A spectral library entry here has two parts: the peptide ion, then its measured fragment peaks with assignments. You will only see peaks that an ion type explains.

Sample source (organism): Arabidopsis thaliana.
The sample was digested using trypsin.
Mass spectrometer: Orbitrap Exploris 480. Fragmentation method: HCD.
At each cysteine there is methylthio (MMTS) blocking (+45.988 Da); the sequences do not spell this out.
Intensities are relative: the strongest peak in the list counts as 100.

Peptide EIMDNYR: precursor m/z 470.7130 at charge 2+
136.076 5 immonium Y
158.093 3 y1-NH3
175.119 15 y1
215.140 69 a2
219.081 3 int(MD-CO)
225.124 4 b2-H2O
230.078 3 int(DN)
243.135 6 b2
247.075 6 int(MD)
250.120 2 int(NY-CO)
278.114 1 int(NY)
321.156 6 y2-NH3
338.183 11 y2
341.138 2 y5-NH3++
349.650 3 y5++
356.165 2 b3-H2O
361.119 4 int(MDN)
435.199 5 y3-NH3
452.226 41 y3
549.243 3 y4-H2O
550.227 7 y4-NH3
567.253 75 y4
680.284 3 y5-H2O
681.269 7 y5-NH3
698.294 100 y5
811.378 3 y6
How sure: almost certain

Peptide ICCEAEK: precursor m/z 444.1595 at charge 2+
129.103 17 y1-H2O
130.087 8 y1-NH3
147.113 16 y1
173.093 3 int(EA-CO)
201.088 11 int(EA)
235.094 44 a2
251.053 4 int(CE-CO)
258.146 20 y2-H2O
263.089 8 b2
271.008 8 int(CC-CO)
276.156 22 y2
279.048 18 int(CE)
299.001 11 int(CC)
347.194 25 y3
350.085 13 int(CEA)
428.045 21 int(CCE)
458.228 5 y4-H2O
476.237 11 y4
479.129 6 int(CEAE)
499.083 12 int(CCEA)
625.234 45 y5
756.214 3 y6-H2O
774.232 100 y6
How sure: almost certain

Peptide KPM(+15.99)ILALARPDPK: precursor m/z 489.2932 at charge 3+
129.103 37 y1-H2O
130.087 9 y1-NH3
147.113 29 y1
209.129 5 b2-NH3
213.088 3 int(PD)
226.156 22 b2
227.140 2 y2-NH3
244.166 100 y2
245.096 9 int(PM(+15.99))
291.181 2 b5-H2O++
309.193 2 b3-CH4SO
358.180 5 int(PM(+15.99)I)
369.188 2 int(RPD)
440.226 4 int(ARPD)
471.263 4 int(PM(+15.99)IL)
505.811 3 b9++
535.360 2 b5-CH4SO
594.338 2 y5-H2O
602.849 8 b11-H2O++
603.343 9 b11-NH3++
611.854 89 b11++
670.395 3 b6
867.506 2 y8
How sure: highly likely